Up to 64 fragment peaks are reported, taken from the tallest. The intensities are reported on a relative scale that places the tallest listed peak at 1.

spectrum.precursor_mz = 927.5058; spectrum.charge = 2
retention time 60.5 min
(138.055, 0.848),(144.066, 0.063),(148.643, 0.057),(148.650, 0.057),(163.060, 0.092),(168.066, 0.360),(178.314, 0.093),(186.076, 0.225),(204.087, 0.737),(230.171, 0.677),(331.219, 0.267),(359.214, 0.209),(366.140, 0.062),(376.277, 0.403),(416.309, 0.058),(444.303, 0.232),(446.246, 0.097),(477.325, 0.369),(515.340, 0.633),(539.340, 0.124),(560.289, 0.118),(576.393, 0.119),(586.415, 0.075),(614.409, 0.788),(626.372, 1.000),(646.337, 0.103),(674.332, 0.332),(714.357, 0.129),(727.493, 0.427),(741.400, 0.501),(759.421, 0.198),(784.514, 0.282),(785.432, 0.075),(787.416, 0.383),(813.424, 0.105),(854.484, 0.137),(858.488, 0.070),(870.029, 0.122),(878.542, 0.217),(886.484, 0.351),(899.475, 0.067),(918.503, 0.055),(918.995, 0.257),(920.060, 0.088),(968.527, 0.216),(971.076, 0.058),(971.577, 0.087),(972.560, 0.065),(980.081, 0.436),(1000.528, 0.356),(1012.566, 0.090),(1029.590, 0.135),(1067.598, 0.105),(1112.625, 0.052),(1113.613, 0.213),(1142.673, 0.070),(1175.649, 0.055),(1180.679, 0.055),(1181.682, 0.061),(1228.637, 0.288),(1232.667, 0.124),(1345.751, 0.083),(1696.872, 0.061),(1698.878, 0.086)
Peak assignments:
- 376.277: y1+ +K[+229.1629]
- 539.340: y2+ +Y
- 626.372: y3+ +S
- 741.400: y4+ +N[+0.9840]
- 854.484: y5+ +I
- 968.527: y6+ +N
- 1067.598: y7+ +V
- 1180.679: y8+ +L
- 359.214: b1+ +[+229.1629]-E
- 446.246: b2+ +S
- 560.289: b3+ +N
- 674.332: b4+ +N
- 787.416: b5+ +L
- 886.484: b6+ +V
- 1000.528: b7+ +N
- 1113.613: b8+ +I
- 1228.637: b9+ +N[+0.9840]
- 331.219: a1+
- 646.337: a4+
- 759.421: a5+
- 858.488: a6+
- 918.503: prec-H2O++
- 918.995: prec-NH3++
- 230.171: tag ion
- 1181.682: y8+ M+1
Best match: [+229.1629]-ESNNLVNIN[+0.9840]SYK[+229.1629]
Certainty: firm
Molecular formula: C75[13C]8H134N18[15N]2O27; Theoretical neutral mass: 1852.9936 Da; Order not shown by the fragments: none

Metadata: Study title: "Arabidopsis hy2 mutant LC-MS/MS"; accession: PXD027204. The sample was obtained from Arabidopsis thaliana. Sample conditions: strain: Col-4; material: seedlings; genotype: wild type; medium: half-strength Murashige and Skoog, 1% sucrose, agar; fraction: 5. Proteolytic enzyme: trypsin. Instrument used: Orbitrap Fusion Lumos. Fragmentation used: HCD.